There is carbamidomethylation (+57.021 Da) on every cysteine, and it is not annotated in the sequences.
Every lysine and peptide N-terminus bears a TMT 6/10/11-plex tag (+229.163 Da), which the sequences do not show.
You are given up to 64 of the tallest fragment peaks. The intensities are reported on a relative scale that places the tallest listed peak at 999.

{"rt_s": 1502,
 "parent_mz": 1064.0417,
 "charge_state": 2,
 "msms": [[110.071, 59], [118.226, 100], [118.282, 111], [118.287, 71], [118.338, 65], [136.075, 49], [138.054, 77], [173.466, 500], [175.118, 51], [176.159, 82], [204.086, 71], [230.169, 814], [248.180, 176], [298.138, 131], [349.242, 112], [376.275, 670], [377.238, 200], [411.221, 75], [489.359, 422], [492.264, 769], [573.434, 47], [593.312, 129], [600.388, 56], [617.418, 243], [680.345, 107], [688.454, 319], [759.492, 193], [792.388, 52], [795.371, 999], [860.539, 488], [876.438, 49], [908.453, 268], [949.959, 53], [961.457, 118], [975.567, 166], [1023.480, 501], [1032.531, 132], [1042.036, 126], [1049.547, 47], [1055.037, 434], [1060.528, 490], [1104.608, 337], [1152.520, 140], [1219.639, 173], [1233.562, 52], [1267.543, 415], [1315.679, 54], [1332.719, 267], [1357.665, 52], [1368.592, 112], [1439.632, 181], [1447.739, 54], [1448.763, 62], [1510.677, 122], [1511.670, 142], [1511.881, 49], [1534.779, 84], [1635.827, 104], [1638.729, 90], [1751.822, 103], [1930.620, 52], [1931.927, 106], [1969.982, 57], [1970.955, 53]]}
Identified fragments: y1 +K = 376.275, y2 +L = 489.359, y3 +Q = 617.418, y4 +A = 688.454, y5 +A = 759.492, y6 +T = 860.539, y7 +D = 975.567, y8 +E = 1104.608, y9 +D = 1219.639, y10 +I = 1332.719, y11 +D = 1447.739, y12 +S = 1534.779, y13 +T = 1635.827, b1 +F = 377.238, b2 +D = 492.264, b3 +T = 593.312, b4 +S = 680.345, b5 +D = 795.371, b6 +I = 908.453, b7 +D = 1023.480, b8 +E = 1152.520, b9 +D = 1267.543, b10 +T = 1368.592, b11 +A = 1439.632, b12 +A = 1510.677, b13 +Q = 1638.729, b14 +L = 1751.822, y3-17 = 600.388, y10-17 = 1315.679, a1 = 349.242, prec-18^2 = 1055.037, cleaved tag = 230.169, b12 M+1 = 1511.670
Possible peptides:
- FDTSDIDEDTAAQLK: 0.99
Theoretical neutral mass: 2126.0785 Da
Precursor mass error: -4.5 ppm
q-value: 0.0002
Source protein: Large ribosomal subunit protein mL50 (CTHT_0044990, G0S991)
Location: 675-689
Species: Chaetomium thermophilum
Observed mass: 2126.069 Da
Order not fixed by the main ion series: none

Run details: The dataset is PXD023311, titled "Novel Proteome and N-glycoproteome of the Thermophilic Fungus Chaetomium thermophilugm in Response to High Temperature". Taxon: Thermochaetoides thermophila. Recorded for this sample: strain: CGMCC 3.17990; material: mycelium; medium: CCM medium; time: 3 days growth; temperature: 30, 50 and 55 °C mixed in one TMT set; fraction: 3. Proteolysis was carried out with trypsin. Acquired on Q Exactive Plus with HCD.